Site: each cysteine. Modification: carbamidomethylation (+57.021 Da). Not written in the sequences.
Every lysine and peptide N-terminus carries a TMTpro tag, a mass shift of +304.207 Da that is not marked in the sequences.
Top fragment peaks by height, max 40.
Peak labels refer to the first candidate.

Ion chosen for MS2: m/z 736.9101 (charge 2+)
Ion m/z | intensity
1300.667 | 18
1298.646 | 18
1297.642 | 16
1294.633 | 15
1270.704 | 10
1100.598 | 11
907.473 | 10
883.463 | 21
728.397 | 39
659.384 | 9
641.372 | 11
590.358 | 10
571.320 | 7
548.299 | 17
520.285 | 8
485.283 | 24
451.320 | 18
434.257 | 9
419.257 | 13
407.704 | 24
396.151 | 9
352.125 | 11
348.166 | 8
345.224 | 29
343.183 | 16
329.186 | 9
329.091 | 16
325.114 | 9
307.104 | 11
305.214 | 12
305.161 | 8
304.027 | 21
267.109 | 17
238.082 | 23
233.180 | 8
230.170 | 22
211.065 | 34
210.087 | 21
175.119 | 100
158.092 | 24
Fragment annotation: 158.092 (y1-NH3); 175.119 (y1); 305.214 (whole tag); 345.224 (y3); 434.257 (b1); 520.285 (y9++); 571.320 (y5); 590.358 (b2); 728.397 (prec-NH3++); 883.463 (y8)
Proposed peptide: ERPSQPEGLR (99%)
Calculated monoisotopic mass: 1471.8068 Da | Explained intensity: 36% | Backbone bonds with an ion: 5 of 9 | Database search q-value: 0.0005 | Order not fixed by the main ion series: P3-Q5, P6-E7, G8-L9

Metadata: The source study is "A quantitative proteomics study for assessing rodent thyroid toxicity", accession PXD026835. Taxonomy: Rattus norvegicus. The sample: strain: Wistar (RjHan:WI), male; material: liver; fraction: 2. Protein cleavage by trypsin. MS2 spectra: HCD, acquired on Q Exactive HF.